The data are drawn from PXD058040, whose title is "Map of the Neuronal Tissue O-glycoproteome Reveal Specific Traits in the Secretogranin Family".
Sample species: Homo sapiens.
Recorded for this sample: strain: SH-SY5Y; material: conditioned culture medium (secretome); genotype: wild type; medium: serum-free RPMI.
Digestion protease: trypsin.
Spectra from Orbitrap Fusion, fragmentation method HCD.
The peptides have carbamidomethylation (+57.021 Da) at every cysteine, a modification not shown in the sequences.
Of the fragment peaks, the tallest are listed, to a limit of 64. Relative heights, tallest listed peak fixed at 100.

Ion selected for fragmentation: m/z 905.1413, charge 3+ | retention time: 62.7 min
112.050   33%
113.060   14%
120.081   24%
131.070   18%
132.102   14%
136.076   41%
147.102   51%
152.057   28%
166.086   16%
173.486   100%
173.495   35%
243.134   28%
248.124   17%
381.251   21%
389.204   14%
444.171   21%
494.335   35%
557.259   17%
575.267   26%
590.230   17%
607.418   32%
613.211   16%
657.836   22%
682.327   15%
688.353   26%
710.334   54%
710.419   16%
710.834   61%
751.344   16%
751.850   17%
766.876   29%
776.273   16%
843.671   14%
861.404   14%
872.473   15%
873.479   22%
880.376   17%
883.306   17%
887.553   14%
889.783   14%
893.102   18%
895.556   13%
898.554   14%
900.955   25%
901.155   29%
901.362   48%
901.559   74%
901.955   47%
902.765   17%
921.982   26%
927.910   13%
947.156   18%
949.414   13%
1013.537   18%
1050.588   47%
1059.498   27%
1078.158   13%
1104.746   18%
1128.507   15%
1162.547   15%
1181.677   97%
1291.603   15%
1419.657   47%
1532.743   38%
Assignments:
mz,ion
132.102,y1
389.204,y3
575.267,y5
688.353,y6
872.473,y8
1181.677,y11
710.419,b6
873.479,b7
1162.547,b9
1291.603,b10
1419.657,b12
1532.743,b13
243.134,y2-18
557.259,y5-18
381.251,int GIPL
444.171,int GEQE
494.335,int PLVAI
607.418,int PLVAII
136.076,immonium Y
Candidate peptides:
1. LLNQLQYCEEAGIPLVAIIGEQEL (90%)
Elemental formula: C121H197N29O39S
Precursor mass error: -0.9 ppm
Share of listed intensity explained: 31%
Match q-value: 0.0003
Order not shown by the fragments: L1-Q6, C8-E9, A11-G12, P14-V16, A17-I18, G20-E21, Q22-E23